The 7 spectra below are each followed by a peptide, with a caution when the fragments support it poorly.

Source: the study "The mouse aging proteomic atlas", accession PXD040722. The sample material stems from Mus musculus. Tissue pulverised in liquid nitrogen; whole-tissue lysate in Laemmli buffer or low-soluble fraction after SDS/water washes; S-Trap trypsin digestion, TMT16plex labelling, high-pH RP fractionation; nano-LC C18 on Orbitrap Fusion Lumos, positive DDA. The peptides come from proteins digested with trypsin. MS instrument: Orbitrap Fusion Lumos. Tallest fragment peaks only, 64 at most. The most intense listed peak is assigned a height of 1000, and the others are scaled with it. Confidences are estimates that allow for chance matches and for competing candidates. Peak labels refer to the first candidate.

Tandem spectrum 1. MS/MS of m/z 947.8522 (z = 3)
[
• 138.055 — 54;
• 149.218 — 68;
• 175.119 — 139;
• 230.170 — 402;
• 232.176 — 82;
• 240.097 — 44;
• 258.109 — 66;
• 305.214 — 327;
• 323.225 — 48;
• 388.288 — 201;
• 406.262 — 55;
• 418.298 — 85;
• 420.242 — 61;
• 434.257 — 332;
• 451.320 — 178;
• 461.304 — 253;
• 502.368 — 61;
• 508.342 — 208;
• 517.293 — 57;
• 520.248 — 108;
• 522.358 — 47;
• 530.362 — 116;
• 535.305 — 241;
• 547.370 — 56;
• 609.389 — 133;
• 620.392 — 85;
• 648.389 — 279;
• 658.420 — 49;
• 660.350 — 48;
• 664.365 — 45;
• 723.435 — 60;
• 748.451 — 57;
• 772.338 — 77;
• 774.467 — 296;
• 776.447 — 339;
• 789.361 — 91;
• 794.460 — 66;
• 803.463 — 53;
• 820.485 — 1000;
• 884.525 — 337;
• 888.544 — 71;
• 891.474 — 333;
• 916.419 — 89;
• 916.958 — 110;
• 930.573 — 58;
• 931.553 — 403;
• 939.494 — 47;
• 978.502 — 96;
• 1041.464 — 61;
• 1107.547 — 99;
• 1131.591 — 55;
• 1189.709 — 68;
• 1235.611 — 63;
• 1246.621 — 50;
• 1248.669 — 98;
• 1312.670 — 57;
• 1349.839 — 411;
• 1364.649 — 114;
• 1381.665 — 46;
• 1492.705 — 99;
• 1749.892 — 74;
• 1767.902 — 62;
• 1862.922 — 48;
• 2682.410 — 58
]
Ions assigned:
- 451.320: y1
- 508.342: y2
- 609.389: y3
- 723.435: y4
- 820.485: y5
- 1349.839: y7
- 434.257: b1
- 535.305: b2
- 648.389: b3
- 776.447: b4
- 891.474: b5
- 978.502: b6
- 1107.547: b7
- 1235.611: b8
- 1364.649: b9
- 1492.705: b10
- 803.463: y5-NH3
- 517.293: b2-H2O
- 406.262: a1
- 620.392: a3
- 748.451: a4
- 240.097: EQ-H2O internal
- 258.109: EQ internal
- 502.368: PK(+304.21)-CO internal
- 530.362: PK(+304.21) internal
- 658.420: QPK(+304.21) internal
- 305.214: intact tag
Candidate: (+304.21)-ETLQN(+0.98)SEQEQPK(+304.21)PNTGK(+304.21)
ID confidence: 0.99
Also possible: none

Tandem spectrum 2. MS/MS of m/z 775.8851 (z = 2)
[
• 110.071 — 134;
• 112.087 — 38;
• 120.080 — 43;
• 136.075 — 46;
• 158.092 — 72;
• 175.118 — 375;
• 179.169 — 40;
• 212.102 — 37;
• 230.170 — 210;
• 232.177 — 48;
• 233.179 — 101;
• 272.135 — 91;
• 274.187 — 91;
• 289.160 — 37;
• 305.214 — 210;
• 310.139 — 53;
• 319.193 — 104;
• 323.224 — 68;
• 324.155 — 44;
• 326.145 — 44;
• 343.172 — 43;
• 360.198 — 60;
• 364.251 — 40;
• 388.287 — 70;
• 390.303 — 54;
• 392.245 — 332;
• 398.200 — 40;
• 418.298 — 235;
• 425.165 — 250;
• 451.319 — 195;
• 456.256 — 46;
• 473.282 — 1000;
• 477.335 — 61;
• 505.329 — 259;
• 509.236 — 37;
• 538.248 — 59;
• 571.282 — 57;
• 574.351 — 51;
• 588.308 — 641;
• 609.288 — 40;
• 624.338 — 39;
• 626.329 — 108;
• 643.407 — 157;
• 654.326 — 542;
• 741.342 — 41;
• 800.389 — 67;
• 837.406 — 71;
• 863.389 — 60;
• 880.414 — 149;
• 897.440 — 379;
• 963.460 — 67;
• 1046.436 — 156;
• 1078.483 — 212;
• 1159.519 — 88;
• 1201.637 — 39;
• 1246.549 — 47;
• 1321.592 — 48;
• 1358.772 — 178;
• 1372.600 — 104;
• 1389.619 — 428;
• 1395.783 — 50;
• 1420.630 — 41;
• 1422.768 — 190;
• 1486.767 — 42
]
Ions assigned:
- 175.118: y1
- 289.160: y2
- 360.198: y3
- 473.282: y4
- 588.308: y5
- 800.389: y7
- 897.440: y8
- 1046.436: y9
- 1159.519: y10
- 392.245: b1
- 505.329: b2
- 654.326: b3
- 963.460: b6
- 1078.483: b7
- 158.092: y1-NH3
- 272.135: y2-NH3
- 343.172: y3-NH3
- 456.256: y4-NH3
- 571.282: y5-NH3
- 880.414: y8-NH3
- 364.251: a1
- 477.335: a2
- 626.329: a3
- 310.139: PPD internal
- 425.165: PPDD internal
- 538.248: PPDDL internal
- 609.288: PPDDLA internal
- 112.087: imm. R-NH3
- 305.214: intact tag
Candidate: [+304.2071]-SLC[+45.9877]PPDDLANR
ID confidence: 0.90
Also possible: none

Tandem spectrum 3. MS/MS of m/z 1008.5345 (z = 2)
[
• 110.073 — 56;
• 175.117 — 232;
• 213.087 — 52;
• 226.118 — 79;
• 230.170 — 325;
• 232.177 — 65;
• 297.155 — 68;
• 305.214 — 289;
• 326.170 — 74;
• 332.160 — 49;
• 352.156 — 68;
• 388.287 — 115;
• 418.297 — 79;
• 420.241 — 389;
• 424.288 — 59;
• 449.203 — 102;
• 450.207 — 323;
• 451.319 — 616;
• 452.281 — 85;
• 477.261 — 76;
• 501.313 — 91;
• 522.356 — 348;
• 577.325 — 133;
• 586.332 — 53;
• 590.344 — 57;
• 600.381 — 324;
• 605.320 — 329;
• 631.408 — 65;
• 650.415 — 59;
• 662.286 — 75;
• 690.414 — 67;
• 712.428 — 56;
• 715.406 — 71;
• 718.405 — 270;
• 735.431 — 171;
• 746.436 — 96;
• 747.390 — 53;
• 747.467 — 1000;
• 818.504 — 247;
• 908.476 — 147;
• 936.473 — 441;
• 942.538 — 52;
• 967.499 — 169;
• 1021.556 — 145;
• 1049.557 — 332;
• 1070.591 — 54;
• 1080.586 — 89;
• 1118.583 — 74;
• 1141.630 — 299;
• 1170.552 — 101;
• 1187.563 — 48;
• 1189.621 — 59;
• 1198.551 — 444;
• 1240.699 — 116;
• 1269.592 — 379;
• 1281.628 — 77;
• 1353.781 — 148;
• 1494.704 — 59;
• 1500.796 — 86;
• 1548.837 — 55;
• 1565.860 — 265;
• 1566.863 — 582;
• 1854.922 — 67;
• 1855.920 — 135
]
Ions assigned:
- 451.319: y1
- 522.356: y2
- 650.415: y3
- 747.467: y4
- 818.504: y5
- 967.499: y6
- 1080.586: y7
- 420.241: b1
- 477.261: b2
- 605.320: b3
- 718.405: b4
- 936.473: b5
- 1049.557: b6
- 1198.551: b7
- 1269.592: b8
- 1494.704: b10
- 1281.628: y8-NH3
- 577.325: a3
- 690.414: a4
- 908.476: a5
- 1021.556: a6
- 1170.552: a7
- 226.118: PQ internal
- 297.155: APQ internal
- 332.160: LW[+31.9898] internal
- 305.214: intact tag
Candidate: [+304.2071]-DGQLW[+31.9898]LC[+45.9877]APQAK[+304.2071]
ID confidence: 0.40
Also possible: none

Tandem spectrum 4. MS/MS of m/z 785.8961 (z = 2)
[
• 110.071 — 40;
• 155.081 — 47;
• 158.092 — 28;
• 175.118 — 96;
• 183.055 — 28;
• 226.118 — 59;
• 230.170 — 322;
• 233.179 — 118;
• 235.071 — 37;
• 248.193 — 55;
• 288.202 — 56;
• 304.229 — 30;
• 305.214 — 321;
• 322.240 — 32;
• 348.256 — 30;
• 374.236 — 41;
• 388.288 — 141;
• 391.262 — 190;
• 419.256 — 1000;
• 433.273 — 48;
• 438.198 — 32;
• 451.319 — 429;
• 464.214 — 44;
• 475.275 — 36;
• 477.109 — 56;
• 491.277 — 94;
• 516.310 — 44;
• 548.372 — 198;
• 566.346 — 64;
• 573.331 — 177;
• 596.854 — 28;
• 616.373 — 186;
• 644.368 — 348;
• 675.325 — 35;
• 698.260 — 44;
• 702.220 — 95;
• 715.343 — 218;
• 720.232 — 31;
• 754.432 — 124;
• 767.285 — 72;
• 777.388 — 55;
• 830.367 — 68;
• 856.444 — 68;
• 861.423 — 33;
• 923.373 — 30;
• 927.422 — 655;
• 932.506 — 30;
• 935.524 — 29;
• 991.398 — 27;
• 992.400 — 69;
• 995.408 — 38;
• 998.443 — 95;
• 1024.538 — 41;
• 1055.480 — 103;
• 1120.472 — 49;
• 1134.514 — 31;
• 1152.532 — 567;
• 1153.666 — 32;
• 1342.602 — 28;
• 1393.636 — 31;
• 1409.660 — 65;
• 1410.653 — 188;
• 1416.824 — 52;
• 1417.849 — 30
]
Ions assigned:
- 451.319: y1
- 566.346: y2
- 715.343: y3
- 830.367: y4
- 927.422: y5
- 464.214: y5++
- 1055.480: y7
- 1152.532: y8
- 419.256: b1
- 516.310: b2
- 573.331: b3
- 644.368: b4
- 856.444: b6
- 1120.472: b8
- 1134.514: y8-H2O
- 391.262: a1
- 616.373: a4
- 777.388: p-NH3++
- 155.081: PG internal
- 226.118: PGA internal
- 438.198: PGAPN[+0.9840] internal
- 477.109: PN[+0.9840]C[+45.9877]D internal
- 305.214: intact tag
Candidate: [+304.2071]-NPGAPN[+0.9840]C[+45.9877]DK[+304.2071]
ID confidence: 0.90
Also possible: none

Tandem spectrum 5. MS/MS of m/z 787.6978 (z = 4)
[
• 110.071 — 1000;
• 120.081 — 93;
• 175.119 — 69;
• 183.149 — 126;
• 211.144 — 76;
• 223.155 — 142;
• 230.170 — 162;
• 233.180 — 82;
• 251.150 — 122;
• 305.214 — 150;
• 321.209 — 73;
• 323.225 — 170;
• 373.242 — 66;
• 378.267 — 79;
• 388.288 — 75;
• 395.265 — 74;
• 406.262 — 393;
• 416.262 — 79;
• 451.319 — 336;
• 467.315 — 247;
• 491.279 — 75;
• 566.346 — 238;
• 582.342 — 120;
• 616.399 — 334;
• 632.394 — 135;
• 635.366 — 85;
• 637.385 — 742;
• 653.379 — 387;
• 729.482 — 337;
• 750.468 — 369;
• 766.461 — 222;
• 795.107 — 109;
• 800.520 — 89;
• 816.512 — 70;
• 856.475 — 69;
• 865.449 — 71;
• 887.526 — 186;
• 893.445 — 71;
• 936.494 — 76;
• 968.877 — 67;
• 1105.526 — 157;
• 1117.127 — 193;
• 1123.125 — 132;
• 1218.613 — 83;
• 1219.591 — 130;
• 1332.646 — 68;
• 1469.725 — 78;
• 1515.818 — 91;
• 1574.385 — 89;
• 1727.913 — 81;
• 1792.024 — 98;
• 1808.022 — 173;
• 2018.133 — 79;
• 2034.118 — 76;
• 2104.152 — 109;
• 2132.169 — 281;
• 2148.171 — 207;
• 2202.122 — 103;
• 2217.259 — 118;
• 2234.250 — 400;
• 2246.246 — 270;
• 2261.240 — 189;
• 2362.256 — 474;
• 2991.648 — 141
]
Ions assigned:
- 451.319: y1
- 566.346: y2
- 637.385: y3
- 750.468: y4
- 887.526: y5
- 406.262: b1
- 616.399: b3
- 729.482: b4
- 800.520: b5
- 1808.022: b14
- 2034.118: b16
- 2148.171: b17
- 2261.240: b18
- 378.267: a1
- 1574.385: p++
- 183.149: PI-CO internal
- 211.144: PI internal
- 223.155: LH-CO internal
- 251.150: LH internal
- 395.265: PILA internal
- 110.071: imm. H
- 305.214: intact tag
Candidate: (+304.21)-TPILAINPIDRP(+15.99)GEPENLHIADK(+304.21)
ID confidence: 0.65
Also possible: none

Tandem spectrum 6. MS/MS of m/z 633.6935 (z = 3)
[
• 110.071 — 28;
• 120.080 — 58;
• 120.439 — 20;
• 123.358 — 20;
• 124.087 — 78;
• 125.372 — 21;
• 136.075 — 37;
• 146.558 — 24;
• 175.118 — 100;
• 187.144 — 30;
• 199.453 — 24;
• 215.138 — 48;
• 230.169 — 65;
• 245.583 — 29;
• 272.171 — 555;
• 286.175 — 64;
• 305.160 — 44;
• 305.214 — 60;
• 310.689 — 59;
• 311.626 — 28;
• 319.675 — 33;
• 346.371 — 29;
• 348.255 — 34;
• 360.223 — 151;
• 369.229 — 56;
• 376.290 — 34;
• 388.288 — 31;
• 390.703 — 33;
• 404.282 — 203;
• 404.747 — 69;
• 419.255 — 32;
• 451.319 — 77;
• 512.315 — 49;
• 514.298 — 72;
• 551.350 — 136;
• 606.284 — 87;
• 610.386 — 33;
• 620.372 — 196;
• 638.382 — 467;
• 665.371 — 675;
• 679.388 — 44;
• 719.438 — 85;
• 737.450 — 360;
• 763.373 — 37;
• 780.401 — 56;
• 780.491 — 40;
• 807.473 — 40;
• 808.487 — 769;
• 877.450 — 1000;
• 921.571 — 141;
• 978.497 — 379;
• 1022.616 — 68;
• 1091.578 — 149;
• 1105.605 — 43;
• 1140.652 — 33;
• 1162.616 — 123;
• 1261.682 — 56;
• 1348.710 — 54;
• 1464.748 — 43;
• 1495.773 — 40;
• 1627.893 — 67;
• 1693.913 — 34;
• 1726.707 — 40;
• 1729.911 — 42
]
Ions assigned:
- 175.118: y1
- 272.171: y2
- 665.371: y5
- 780.401: y6
- 390.703: y6++
- 877.450: y7
- 978.497: y8
- 1091.578: y9
- 1162.616: y10
- 1261.682: y11
- 1348.710: y12
- 1495.773: y13
- 404.282: b1
- 551.350: b2
- 638.382: b3
- 737.450: b4
- 808.487: b5
- 921.571: b6
- 1022.616: b7
- 1627.893: b12
- 763.373: y6-NH3
- 620.372: b3-H2O
- 719.438: b4-H2O
- 376.290: a1
- 610.386: a3
- 780.491: a5
- 187.144: IT-CO internal
- 215.138: IT internal
- 286.175: AIT internal
- 606.284: PDHLE(+14.02) internal
- 110.071: imm. H
- 120.080: imm. F
- 305.214: intact tag
Candidate: (+304.21)-VFSVAITPDHLE(+14.02)PR
ID confidence: 0.40
Also possible: (+304.21)-VFSVAITPD(+14.02)HLEPR [0.10]
Too few site-determining ions to place the modification firmly.

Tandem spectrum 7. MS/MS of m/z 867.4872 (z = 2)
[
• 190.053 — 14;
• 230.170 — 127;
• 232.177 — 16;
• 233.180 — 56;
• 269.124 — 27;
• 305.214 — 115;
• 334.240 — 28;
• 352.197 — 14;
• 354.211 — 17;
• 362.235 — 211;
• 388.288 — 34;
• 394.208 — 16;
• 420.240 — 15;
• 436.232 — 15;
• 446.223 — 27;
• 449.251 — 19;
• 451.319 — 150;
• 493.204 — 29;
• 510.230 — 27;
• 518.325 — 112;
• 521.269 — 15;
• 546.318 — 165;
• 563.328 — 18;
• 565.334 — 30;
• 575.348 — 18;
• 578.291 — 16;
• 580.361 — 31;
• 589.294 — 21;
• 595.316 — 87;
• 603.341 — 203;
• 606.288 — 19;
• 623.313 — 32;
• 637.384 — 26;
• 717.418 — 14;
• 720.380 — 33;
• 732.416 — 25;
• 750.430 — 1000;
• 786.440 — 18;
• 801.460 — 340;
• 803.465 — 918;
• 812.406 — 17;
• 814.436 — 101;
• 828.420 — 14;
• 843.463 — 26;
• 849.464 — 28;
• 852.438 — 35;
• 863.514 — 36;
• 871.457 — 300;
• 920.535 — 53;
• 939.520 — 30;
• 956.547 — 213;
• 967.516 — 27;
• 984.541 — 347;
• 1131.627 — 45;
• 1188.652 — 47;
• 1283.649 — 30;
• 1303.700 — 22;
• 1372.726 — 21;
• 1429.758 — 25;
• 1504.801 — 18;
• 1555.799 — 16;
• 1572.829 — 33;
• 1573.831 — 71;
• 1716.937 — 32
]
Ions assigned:
- 451.319: y1
- 580.361: y2
- 637.384: y3
- 750.430: y4
- 863.514: y5
- 920.535: y6
- 1131.627: y8
- 1188.652: y9
- 1372.726: y11
- 362.235: b1
- 546.318: b3
- 603.341: b4
- 814.436: b6
- 871.457: b7
- 984.541: b8
- 1283.649: b11
- 732.416: y4-H2O
- 967.516: b8-NH3
- 334.240: a1
- 518.325: a3
- 575.348: a4
- 786.440: a6
- 843.463: a7
- 956.547: a8
- 269.124: GPN internal
- 510.230: P(+15.99)AGPNG internal
- 305.214: intact tag
Candidate: (+304.21)-GP(+15.99)AGPNGIP(+15.99)GEK(+304.21)
ID confidence: 0.75
Also possible: none